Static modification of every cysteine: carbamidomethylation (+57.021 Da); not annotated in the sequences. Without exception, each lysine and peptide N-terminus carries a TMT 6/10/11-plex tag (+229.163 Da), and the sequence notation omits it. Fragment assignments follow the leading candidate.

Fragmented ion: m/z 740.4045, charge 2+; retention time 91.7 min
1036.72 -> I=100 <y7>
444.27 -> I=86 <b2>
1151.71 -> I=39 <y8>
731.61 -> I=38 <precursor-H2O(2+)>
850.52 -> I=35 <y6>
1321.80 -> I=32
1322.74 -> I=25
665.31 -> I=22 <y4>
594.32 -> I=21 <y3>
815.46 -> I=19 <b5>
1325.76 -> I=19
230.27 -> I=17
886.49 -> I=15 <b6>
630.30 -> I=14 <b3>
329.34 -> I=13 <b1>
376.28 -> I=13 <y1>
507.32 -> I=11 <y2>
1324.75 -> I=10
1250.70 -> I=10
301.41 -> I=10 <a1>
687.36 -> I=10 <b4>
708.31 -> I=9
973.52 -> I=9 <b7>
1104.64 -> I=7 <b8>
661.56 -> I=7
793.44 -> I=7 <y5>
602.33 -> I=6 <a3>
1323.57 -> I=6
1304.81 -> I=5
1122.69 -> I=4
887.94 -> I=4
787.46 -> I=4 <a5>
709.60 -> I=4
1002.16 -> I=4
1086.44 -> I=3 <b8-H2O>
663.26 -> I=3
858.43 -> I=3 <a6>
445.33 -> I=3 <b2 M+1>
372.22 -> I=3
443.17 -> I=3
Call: VDWGQASMK
Conf.: high, 99%
Next best: none in contention
PTMs: only the fixed ones
Formula: C60[13C]8H108N14[15N]2O18S
Error: -0.9 ppm
Protein's organism: Paratrimastix pyriformis
Neutral mass: 1478.794 Da
Residues whose order the peaks leave open: none

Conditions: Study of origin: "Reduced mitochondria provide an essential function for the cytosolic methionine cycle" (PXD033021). Source organism: Paratrimastix pyriformis. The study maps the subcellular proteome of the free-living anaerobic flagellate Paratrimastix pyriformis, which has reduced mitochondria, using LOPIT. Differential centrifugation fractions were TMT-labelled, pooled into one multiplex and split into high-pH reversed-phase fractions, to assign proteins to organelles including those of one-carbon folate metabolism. The sample: material: cells; tmt channels: differential centrifugation subcellular fractions (LOPIT). Protease: trypsin. The instrument was Orbitrap Fusion, and the fragmentation method was CID. Fragments were measured at unit resolution, so match them within 0.5 m/z.